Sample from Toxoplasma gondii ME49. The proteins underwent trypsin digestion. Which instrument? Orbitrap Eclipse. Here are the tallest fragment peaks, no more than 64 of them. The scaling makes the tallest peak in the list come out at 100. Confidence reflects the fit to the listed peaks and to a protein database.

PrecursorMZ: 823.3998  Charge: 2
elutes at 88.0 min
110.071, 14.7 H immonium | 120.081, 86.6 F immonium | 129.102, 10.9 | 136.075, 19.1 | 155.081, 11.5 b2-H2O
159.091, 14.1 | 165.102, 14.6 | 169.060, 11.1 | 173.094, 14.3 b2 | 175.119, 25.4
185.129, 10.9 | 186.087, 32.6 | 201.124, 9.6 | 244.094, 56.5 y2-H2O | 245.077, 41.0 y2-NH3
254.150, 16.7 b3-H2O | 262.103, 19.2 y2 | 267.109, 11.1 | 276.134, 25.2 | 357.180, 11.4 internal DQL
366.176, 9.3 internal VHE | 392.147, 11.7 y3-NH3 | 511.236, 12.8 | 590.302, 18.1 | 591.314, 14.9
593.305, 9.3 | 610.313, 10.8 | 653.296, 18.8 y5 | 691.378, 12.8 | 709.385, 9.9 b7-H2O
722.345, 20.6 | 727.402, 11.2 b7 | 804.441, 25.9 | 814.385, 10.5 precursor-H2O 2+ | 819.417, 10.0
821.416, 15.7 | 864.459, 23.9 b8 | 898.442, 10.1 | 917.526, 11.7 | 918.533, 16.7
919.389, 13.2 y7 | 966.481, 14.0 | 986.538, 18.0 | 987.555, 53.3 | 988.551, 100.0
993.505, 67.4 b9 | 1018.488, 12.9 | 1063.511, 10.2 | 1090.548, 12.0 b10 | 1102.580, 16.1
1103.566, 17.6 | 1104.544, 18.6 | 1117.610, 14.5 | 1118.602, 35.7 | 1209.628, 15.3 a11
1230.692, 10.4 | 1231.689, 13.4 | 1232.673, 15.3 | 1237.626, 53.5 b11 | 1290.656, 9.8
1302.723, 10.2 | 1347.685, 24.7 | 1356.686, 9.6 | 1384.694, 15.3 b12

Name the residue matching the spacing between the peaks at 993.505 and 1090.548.
Taking the difference yields 97.043, in agreement with proline (P), residue mass 97.053.

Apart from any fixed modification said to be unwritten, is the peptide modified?
No modification to report.

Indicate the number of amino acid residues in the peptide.
Its length is 14 residues.

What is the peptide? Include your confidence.
ATVDQLVHEPFFQD (very strong)